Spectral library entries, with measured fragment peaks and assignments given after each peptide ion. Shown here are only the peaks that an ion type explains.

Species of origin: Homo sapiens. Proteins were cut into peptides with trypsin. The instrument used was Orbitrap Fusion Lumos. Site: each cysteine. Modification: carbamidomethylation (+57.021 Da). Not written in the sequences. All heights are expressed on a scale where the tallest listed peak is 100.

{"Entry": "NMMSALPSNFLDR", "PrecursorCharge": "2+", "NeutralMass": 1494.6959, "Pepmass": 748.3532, "ions": [[1250.609,26,"y11"],[1119.576,40,"y10"],[1032.547,22,"y9"],[961.510,20,"y8"],[848.424,100,"y7"],[377.132,18,"b3"],[246.090,21,"b2"],[218.095,22,"a2"],[175.119,12,"y1"]]}
Confidence: 0.99